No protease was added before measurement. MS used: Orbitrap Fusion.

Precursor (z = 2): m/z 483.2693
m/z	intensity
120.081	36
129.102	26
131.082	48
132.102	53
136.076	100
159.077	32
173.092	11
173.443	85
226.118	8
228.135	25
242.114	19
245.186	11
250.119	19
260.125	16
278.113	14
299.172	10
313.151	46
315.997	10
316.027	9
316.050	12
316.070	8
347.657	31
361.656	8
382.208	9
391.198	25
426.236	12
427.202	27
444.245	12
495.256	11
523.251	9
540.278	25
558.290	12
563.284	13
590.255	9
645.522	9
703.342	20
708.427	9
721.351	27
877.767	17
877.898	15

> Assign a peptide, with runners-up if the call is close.
SATALNYLL (confidence 0.99)

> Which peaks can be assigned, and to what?
imm. Y 136.076; y1 132.102; a2 131.082; b4-H2O 313.151; b2 159.077; b7 721.351; b6-H2O 540.278; int. LNY 391.198; int. LN 228.135; b7-H2O 703.342; int. NY-CO 250.119; b3-H2O 242.114; b3 260.125; int. NY 278.113; b5 444.245; b6 558.290; b5-H2O 426.236; y2 245.186; int. AT 173.092; int. ALN 299.172

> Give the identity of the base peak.
m/z 136.076 corresponds to imm. Y, i.e. the immonium ion of tyrosine.

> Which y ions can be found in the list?
y1 and y2.

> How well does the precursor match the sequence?
Theoretical m/z = 483.2687, thus error = +1.1 ppm.

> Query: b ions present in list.
b2, b3, b5, b6 and b7.